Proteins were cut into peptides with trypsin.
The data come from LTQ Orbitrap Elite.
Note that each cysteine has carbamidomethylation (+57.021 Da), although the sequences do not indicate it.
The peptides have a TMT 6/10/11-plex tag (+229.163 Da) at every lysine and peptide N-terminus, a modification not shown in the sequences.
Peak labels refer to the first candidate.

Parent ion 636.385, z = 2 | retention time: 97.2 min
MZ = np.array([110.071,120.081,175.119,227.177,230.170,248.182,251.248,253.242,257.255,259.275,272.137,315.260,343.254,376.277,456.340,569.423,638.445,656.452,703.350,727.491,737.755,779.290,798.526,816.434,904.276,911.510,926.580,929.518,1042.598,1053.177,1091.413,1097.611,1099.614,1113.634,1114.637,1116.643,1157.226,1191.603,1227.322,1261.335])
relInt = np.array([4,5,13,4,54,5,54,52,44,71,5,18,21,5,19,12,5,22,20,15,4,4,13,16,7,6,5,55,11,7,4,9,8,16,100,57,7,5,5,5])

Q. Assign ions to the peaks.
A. y1 (175.119), y7 (703.350), y8 (816.434), y9 (929.518), b1 (343.254), b2 (456.340), b3 (569.423), b4 (656.452), b5 (727.491), b6 (798.526), b7 (926.580), y2-17 (272.137), y9-18 (911.510), b4-18 (638.445), a1 (315.260), cleaved tag (230.170)

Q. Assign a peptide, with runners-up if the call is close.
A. ILISAAQGNR
How sure: 0.99